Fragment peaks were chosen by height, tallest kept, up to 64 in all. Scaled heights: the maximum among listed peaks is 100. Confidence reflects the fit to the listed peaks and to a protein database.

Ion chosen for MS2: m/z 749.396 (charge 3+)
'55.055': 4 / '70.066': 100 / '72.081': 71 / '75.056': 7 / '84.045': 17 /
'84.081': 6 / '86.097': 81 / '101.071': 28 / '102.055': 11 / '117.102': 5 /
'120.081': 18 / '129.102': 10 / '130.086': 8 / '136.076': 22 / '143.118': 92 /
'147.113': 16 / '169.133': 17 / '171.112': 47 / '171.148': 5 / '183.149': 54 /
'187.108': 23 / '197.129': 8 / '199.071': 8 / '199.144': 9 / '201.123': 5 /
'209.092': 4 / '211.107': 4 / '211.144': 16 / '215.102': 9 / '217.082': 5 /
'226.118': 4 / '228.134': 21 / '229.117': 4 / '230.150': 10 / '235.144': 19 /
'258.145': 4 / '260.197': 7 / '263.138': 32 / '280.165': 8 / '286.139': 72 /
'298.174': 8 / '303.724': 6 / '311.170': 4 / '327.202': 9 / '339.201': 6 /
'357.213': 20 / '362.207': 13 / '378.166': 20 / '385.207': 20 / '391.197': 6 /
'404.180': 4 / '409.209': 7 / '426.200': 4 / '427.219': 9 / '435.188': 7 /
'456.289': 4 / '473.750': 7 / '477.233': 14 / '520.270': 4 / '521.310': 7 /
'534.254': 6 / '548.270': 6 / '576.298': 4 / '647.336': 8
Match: GIDVYVVQPISEPVNDNFIK
Match confidence: 90%
Calculated mass: 2245.1630 Da; Intensity explained: 93%; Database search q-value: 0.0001; Neutral mass: 2245.166 Da; Residues whose order the peaks leave open: G1-I2, V7-E12, P13-D16, N17-F18
Annotated peaks:
ion	m/z
P immonium	70.07
V immonium	72.08
E-H2O immonium	84.05
K-NH3 immonium	84.08
L/I immonium	86.10
Q immonium	101.07
E immonium	102.06
F immonium	120.08
y1-H2O	129.10
y1-NH3	130.09
Y immonium	136.08
a2	143.12
y1	147.11
PV-CO internal	169.13
b2	171.11
VV-CO internal	171.15
PI-CO internal	183.15
DV-CO internal	187.11
PV internal	197.13
SE-H2O internal	199.07
VV internal	199.14
IS internal	201.12
PI internal	211.14
DV internal	215.10
SE internal	217.08
QP internal	226.12
VQ internal	228.13
ID internal	229.12
VY-CO internal	235.14
a3	258.15
y2	260.20
VY internal	263.14
PIS-H2O internal	280.17
b3	286.14
PIS internal	298.17
PVN internal	311.17
VVQ internal	327.20
QPI internal	339.20
a4	357.21
VYV internal	362.21
DVY internal	378.17
b4	385.21
PVND internal	426.20
PISE internal	427.22
y8^2+	473.75
DVYV internal	477.23
y4	521.31
b5	548.27
b6	647.34

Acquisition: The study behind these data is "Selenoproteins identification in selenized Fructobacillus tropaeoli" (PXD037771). The sample was obtained from Fructobacillus tropaeoli. Sample conditions: strain: CRL 2034; material: cell-free extract; medium: MRSf; time: 24 h growth; extract: size-exclusion chromatography selenium peak fraction, trypsin digest. Proteins were digested with trypsin. The instrument in this experiment was Q Exactive HF; ions were fragmented by HCD.